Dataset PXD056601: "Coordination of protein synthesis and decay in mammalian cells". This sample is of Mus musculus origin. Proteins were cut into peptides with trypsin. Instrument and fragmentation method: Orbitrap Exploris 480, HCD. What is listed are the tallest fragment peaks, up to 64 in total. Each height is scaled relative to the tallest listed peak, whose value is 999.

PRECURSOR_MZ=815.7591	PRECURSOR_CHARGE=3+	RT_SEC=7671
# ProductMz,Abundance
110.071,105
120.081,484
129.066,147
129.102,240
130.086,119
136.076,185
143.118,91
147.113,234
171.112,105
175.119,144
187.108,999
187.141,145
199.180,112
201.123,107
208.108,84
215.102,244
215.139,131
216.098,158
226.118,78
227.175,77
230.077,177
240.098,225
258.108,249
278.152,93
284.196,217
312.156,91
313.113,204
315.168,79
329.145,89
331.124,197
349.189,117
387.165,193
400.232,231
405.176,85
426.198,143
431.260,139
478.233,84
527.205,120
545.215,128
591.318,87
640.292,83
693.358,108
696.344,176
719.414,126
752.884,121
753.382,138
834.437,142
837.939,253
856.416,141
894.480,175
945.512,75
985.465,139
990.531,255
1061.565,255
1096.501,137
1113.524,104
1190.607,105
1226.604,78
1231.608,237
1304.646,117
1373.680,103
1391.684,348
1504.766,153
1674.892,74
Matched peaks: y1 = 147.11; y2 = 278.15; y3 = 349.19; y4 = 478.23; y5 = 591.32; y6 = 719.41; y7 = 834.44; y9 = 990.53; y10 = 1061.57; y11 = 1190.61; y12 = 1304.65; y13 = 1391.68; y13++ = 696.34; y14 = 1504.77; y14++ = 752.88; y16++ = 837.94; y17++ = 894.48; b2 = 215.10; b3 = 329.15; b5 = 545.22; y1-H2O = 129.10; y1-NH3 = 130.09; y13-H2O = 1373.68; b5-H2O = 527.21; b6-H2O = 640.29; b7-H2O = 753.38; a2 = 187.11; int. AG = 129.07; int. IG-CO = 143.12; int. IG = 171.11; int. LI-CO = 199.18; int. IS = 201.12; int. TL = 215.14; int. LI = 227.18; int. ND = 230.08; int. EAG-H2O = 240.10; int. EAG = 258.11; int. LIG = 284.20; int. NDT-H2O = 313.11; int. ISN = 315.17; int. NDT = 331.12
Top hit: DVNDTLIGIISNEAGVDKLEAMK
Confidence in the match: 99%
Elemental formula: C104H177N27O38S | Error: +3.5 ppm | From protein: Methionine synthase reductase (Mtrr, Q8C1A3) | Position in protein: 657-679 | Measured neutral mass: 2444.255 Da | Order taken from the database: D1-V2, D4-T5, G8-I9, G15-V16